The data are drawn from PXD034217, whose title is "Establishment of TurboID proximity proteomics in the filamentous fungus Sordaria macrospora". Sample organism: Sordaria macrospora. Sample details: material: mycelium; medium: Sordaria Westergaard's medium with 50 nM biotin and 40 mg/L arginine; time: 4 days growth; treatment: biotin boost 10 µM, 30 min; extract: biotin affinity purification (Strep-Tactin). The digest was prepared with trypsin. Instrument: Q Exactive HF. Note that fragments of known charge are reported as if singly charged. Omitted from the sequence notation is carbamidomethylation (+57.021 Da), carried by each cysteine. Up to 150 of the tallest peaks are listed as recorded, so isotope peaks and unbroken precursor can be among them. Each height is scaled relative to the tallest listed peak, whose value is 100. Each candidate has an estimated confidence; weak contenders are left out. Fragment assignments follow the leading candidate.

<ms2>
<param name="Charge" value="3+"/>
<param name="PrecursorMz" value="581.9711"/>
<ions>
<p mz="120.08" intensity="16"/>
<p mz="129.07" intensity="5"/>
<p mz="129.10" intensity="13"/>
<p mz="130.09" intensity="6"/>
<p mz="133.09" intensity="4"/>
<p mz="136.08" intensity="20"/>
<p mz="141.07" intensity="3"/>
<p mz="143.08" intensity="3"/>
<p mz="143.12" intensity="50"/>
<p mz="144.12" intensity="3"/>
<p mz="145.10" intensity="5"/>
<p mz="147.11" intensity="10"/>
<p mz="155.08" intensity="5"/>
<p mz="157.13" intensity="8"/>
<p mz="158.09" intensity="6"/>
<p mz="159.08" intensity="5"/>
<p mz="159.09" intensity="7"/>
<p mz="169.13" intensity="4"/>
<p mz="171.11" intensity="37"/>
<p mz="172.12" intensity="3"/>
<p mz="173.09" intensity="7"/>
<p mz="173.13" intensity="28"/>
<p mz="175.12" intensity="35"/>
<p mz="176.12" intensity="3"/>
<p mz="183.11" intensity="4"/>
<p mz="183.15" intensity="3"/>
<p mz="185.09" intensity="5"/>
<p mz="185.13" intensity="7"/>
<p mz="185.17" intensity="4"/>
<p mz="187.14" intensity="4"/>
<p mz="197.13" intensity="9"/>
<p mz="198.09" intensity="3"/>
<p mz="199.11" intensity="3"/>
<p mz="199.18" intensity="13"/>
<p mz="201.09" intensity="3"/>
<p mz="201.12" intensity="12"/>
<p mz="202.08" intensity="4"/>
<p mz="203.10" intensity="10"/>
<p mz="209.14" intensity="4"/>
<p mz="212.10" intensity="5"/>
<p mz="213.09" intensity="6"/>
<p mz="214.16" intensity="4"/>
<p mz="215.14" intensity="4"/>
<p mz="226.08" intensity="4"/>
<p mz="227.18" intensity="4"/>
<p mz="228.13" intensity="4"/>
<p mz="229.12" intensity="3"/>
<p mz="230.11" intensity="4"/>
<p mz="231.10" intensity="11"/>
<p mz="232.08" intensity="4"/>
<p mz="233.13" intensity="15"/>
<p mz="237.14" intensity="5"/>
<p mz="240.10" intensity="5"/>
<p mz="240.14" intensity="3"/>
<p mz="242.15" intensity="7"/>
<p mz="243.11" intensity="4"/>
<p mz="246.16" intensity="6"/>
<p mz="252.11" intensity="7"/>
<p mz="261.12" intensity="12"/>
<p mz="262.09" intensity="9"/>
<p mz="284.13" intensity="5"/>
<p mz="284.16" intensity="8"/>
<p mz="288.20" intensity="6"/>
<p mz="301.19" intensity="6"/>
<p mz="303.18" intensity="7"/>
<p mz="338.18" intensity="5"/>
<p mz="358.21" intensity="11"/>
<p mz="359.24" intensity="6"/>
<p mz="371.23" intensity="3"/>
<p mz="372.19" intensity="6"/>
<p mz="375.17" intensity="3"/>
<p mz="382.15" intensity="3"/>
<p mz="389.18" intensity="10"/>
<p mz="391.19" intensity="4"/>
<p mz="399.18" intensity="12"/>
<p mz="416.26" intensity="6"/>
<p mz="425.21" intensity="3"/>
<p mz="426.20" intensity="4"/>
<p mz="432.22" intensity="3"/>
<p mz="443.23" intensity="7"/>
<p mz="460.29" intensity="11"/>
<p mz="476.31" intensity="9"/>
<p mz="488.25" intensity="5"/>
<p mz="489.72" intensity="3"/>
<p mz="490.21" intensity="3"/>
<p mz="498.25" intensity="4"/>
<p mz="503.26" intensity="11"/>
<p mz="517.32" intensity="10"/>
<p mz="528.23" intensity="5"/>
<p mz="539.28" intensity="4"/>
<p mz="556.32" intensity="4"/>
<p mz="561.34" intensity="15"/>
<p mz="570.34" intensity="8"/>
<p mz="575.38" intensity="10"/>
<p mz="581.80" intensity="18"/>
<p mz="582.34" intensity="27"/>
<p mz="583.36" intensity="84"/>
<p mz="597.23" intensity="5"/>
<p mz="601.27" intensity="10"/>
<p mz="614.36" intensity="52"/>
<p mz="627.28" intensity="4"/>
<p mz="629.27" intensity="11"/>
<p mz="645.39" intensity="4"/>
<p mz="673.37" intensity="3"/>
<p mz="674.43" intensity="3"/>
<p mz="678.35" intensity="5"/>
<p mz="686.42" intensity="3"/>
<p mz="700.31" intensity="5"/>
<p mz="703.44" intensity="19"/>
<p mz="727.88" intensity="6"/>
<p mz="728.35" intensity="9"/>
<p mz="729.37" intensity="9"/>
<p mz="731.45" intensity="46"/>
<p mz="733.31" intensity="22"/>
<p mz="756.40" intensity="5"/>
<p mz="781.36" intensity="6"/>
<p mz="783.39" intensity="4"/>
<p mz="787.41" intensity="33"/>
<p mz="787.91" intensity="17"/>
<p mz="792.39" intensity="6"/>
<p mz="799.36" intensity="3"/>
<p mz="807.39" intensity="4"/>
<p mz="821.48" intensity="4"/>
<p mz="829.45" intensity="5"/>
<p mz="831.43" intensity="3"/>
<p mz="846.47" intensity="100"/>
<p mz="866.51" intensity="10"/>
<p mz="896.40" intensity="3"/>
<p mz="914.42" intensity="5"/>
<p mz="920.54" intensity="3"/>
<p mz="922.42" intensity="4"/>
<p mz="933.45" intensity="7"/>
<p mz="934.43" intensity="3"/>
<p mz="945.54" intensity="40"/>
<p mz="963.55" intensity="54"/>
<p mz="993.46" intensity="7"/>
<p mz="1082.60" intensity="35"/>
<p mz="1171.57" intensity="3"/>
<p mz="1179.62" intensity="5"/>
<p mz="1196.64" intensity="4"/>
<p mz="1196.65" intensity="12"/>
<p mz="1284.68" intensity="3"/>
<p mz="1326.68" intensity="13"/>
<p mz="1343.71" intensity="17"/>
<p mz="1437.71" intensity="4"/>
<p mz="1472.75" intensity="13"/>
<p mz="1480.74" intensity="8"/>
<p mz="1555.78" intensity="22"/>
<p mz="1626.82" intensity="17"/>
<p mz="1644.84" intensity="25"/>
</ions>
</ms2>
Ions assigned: 120.08 -> Imm-F, 143.12 -> a2, 144.12 -> a2 M+1, 145.10 -> internal AT-CO, 155.08 -> internal AT-H2O, 157.13 -> internal IA-CO, 158.09 -> y1-NH3, 171.11 -> b2, 172.12 -> b2 M+1, 173.09 -> internal AT, 175.12 -> y1, 176.12 -> y1 M+1, 185.09 -> internal TT-H2O, 185.13 -> internal IA, 187.14 -> internal LT-CO, 197.13 -> internal LT-H2O, 203.10 -> internal TT, 209.14 -> internal HV-CO, 213.09 -> internal TE-H2O, 215.14 -> internal LT, 231.10 -> internal TE, 237.14 -> internal HV, 246.16 -> y2, 252.11 -> internal NH, 359.24 -> y3, 391.19 -> b7-H2O(2+), 399.18 -> internal FNH, 460.29 -> y4, 498.25 -> internal FNHV, 528.23 -> internal EFNH, 561.34 -> y5, 674.43 -> y6, 727.88 -> y13-H2O(2+), 731.45 -> y7, 781.36 -> b7-H2O, 787.41 -> y14(2+), 787.91 -> y14(2+) M+1, 829.45 -> y8-NH3, 846.47 -> y8, 945.54 -> y9, 1082.60 -> y10, 1179.62 -> y11-NH3, 1196.65 -> y11, 1326.68 -> y12-NH3, 1343.71 -> y12, 1472.75 -> y13, 1480.74 -> b14-H2O, 1555.78 -> y14-H2O, 1626.82 -> y15-H2O, 1644.84 -> y15
Peptide: VATEFNHVN[Deamidated]GLTTIAR
Assignment confidence: 0.99
Mods: deamidation on N9 | Molecular formula: C76H122N22O25 | Error: -2.1 ppm | Protein: Serine/threonine-protein phosphatase (SMACR_08534, A0A8S8ZI02) | Location: 299-314 | Taxon: Sordaria macrospora | Precursor neutral mass: 1742.891 Da | Stretches of unproven order: none